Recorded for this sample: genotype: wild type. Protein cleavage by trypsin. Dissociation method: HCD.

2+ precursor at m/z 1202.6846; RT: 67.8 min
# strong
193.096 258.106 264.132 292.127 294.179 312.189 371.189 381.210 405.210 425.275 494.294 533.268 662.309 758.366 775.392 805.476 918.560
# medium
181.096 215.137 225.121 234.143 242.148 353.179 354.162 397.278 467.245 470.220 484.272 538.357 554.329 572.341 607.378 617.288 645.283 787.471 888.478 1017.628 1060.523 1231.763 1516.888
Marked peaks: {"234.143": "y2 +SK", "381.210": "y3 +F", "494.294": "y4 +I", "607.378": "y5 +L", "805.476": "y7 +PT", "918.560": "y8 +I", "1017.628": "y9 +V", "1231.763": "y11 +TL", "1516.888": "y14 +GDI", "292.127": "b2 +(cam)-YA", "405.210": "b3 +L", "533.268": "b4 +Q", "662.309": "b5 +E", "775.392": "b6 +L", "888.478": "b7 +L", "1060.523": "b9 +GD", "787.471": "y7-H2O", "645.283": "b5-NH3", "758.366": "b6-NH3", "193.096": "a1", "264.132": "a2", "215.137": "internal IT", "242.148": "internal LQ", "258.106": "internal QE", "294.179": "internal IPT-H2O", "312.189": "internal IPT", "353.179": "internal LQE-H2O", "371.189": "internal LQE", "425.275": "internal IPTL", "484.272": "internal LQEL", "572.341": "internal PTLIF"}
Peptide: (cam)-YALQELLGDITLVIPTLIFSK (70%)
Measured neutral mass: 2403.355 Da